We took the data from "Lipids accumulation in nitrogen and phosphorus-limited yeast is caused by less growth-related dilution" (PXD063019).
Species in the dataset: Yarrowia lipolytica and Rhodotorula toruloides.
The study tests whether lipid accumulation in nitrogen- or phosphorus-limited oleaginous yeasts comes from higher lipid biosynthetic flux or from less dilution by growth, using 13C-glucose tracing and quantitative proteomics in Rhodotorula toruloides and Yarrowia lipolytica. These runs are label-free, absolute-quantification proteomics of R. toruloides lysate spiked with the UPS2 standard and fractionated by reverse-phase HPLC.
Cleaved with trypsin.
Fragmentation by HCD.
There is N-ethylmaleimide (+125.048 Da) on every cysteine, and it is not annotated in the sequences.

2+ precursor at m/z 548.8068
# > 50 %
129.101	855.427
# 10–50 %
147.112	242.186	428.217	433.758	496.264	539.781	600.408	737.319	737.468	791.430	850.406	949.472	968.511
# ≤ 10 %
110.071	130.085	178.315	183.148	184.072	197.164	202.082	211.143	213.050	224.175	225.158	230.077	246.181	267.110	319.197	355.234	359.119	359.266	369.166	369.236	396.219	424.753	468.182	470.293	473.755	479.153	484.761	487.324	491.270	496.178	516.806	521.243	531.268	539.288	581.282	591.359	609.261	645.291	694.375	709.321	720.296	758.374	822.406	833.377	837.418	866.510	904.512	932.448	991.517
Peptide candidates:
1. KLPLYM(ox)STK [0.99]
Modified residues: oxidation on M6; Monoisotopic mass: 1095.5998 Da; Intensity explained: 57%; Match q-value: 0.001; Measured neutral mass: 1095.599 Da
Peak identities: 129.10 is y1-H2O | 130.09 is y1-NH3 | 147.11 is y1 | 224.18 is b2-H2O | 225.16 is b2-NH3 | 242.19 is b2 | 396.22 is y7-CH4SO(2+) | 428.22 is y7(2+) | 484.76 is y8(2+) | 516.81 is p-CH4SO(2+) | 521.24 is int. PLYM(ox) | 645.29 is y5 | 694.38 is y6-CH4SO | 709.32 is int. PLYM(ox)ST | 758.37 is y6 | 791.43 is y7-CH4SO | 837.42 is y7-H2O | 855.43 is y7 | 904.51 is y8-CH4SO | 968.51 is y8
Looks chimeric with: NDEHIQLVK (2+), giving 230.08 is b2 | 246.18 is y2 | 359.12 is b3 | 359.27 is y3 | 487.32 is y4 | 496.18 is b4 | 600.41 is y5 | 609.26 is b5 | 737.32 is b6 | 737.47 is y6 | 850.41 is b7 | 866.51 is y7 | 949.47 is b8